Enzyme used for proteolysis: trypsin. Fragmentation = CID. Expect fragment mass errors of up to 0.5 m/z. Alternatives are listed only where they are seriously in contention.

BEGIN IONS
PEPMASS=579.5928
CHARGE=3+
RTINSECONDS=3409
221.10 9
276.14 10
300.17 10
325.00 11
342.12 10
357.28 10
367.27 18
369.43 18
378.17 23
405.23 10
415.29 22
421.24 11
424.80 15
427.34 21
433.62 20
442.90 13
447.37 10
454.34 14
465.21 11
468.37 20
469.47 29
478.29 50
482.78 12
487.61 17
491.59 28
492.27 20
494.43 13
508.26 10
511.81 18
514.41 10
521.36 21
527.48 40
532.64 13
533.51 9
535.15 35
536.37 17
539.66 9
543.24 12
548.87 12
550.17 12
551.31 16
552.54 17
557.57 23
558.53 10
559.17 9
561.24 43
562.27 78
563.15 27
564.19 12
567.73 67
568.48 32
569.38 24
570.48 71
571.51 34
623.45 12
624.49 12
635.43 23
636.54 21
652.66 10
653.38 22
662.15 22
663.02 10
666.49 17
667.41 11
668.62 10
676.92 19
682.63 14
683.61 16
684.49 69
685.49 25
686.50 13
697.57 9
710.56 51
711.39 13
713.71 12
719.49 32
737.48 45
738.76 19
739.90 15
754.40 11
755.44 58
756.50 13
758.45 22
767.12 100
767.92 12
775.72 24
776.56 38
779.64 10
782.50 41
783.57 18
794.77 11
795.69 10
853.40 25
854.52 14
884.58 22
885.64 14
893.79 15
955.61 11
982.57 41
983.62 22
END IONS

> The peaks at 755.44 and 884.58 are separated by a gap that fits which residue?
Gap: 129.14 | Match: glutamate (E) | Residue mass: 129.04

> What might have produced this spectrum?
ADIDYGFAEADTTYGK, probability 0.99

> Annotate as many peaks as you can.
300.17 [b3+]; 367.27 [y3+]; 415.29 [b4+]; 427.34 [b8++]; 442.90 [y8++]; 468.37 [y4+]; 478.29 [y9++]; 527.48 [b10++]; 635.43 [b6+ or b12++]; 662.15 [y12++]; 684.49 [y6+]; 685.49 [y6+ M+1]; 719.49 [y13++]; 755.44 [y7+]; 756.50 [y7+ M+1]; 782.50 [b7+]; 783.57 [b7+ M+1]; 853.40 [b8+]; 854.52 [b8+ M+1]; 884.58 [y8+]; 885.64 [y8+ M+1]; 955.61 [y9+]; 982.57 [b9+]; 983.62 [b9+ M+1]